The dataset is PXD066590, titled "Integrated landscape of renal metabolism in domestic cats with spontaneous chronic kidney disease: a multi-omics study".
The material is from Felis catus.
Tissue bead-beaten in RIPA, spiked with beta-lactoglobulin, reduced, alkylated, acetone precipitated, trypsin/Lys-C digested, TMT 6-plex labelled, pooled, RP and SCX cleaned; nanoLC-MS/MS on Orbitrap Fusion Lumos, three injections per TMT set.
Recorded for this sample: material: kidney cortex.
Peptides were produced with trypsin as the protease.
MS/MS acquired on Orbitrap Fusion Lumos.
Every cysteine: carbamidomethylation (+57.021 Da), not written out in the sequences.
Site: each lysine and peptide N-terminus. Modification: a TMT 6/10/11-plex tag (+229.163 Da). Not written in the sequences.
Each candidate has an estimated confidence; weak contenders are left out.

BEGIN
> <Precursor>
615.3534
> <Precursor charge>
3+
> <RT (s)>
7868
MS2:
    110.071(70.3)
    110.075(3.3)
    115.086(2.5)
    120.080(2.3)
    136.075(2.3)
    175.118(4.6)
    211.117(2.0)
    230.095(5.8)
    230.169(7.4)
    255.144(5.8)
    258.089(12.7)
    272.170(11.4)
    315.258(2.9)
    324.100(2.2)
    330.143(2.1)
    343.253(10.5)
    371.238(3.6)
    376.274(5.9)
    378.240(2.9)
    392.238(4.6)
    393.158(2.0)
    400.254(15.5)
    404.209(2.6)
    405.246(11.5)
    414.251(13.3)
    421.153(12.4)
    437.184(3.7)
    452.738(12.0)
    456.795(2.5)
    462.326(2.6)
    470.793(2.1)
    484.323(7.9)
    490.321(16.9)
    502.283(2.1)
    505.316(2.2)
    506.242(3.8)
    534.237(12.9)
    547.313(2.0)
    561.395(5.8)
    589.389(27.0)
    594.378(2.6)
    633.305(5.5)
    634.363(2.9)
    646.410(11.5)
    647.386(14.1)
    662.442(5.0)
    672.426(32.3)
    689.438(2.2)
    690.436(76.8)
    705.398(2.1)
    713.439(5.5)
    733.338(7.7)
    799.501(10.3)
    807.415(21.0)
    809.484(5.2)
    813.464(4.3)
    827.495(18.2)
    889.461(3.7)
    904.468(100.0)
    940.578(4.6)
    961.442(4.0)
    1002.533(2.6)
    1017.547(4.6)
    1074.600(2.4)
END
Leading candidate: LFVTHIPCYLVPR
Assignment confidence: secure
PTMs: only the fixed ones
Chemical formula: C85[13C]4H139N20[15N]O19S
Calculated monoisotopic mass: 1843.0381 Da
Mass error: +0.1 ppm
Taxon: Felis catus
Measured neutral mass: 1843.038 Da
Order not fixed by the main ion series: none
Fragment ions: {"110.071": "imm. H", "120.080": "imm. F", "136.075": "imm. Y", "175.118": "y1", "230.095": "internal PC-CO", "230.169": "cleaved tag", "255.144": "y2-NH3", "258.089": "internal PC", "272.170": "y2", "315.258": "a1", "324.100": "internal CY", "343.253": "b1", "371.238": "y3", "404.209": "y6++", "405.246": "b5-H2O++", "414.251": "b5++", "421.153": "internal PCY", "437.184": "internal CYL", "452.738": "y7++", "462.326": "a2", "470.793": "b6++", "484.323": "y4", "490.321": "b2", "534.237": "internal IPCY", "561.395": "a3", "589.389": "b3", "633.305": "internal PCYLV", "647.386": "y5", "662.442": "a4", "672.426": "b4-H2O", "690.436": "b4", "799.501": "a5", "807.415": "y6", "809.484": "b5-H2O", "827.495": "b5", "904.468": "y7", "940.578": "b6", "1017.547": "y8"}